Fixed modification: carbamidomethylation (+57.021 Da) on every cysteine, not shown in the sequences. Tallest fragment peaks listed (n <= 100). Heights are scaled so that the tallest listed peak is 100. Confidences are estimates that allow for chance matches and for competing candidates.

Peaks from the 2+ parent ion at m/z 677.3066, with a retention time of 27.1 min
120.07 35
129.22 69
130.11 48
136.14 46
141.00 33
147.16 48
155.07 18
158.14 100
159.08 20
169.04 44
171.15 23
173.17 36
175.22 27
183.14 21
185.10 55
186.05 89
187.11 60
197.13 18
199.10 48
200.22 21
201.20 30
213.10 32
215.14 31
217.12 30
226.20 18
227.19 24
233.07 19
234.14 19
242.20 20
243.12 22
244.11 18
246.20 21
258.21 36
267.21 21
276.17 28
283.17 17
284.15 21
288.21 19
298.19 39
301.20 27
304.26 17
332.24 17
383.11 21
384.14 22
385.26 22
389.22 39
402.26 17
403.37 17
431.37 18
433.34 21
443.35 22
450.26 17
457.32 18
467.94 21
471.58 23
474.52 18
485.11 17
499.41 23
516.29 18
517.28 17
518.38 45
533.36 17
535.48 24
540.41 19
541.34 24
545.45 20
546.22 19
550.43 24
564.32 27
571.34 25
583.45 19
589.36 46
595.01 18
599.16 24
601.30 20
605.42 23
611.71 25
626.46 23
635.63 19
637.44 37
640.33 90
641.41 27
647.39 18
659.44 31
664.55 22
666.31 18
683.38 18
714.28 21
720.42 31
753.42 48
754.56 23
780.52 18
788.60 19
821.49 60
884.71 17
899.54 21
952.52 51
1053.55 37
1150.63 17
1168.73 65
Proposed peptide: NADTMTMAEIEK
Reliability: near certain, 99%
Mods: none
Theoretical neutral mass: 1352.5952 Da
Order taken from the database: N1-A2
Interpreted peaks: {"y1-H2O": 129.22, "y1": 147.16, "a2": 158.14, "b2": 186.05, "y2": 276.17, "b3-H2O": 283.17, "b3-NH3": 284.15, "b3": 301.20, "b4-H2O": 384.14, "y3": 389.22, "b4": 402.26, "b5-NH3": 516.29, "y4": 518.38, "b5": 533.36, "y5-H2O": 571.34, "y5": 589.36, "y6": 720.42, "y7": 821.49, "y8": 952.52, "y9": 1053.55, "y10": 1168.73}

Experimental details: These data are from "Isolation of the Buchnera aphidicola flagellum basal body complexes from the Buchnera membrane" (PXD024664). Sample species: Buchnera aphidicola str. APS (Acyrthosiphon pisum). Sample details: strain: APS (symbiont of Acyrthosiphon pisum); material: Buchnera cells isolated from pea aphids; host: Acyrthosiphon pisum line LSR1, 4th instar. The protease used was trypsin. MS used: Orbitrap Fusion. Fragment tolerance: 0.5 m/z.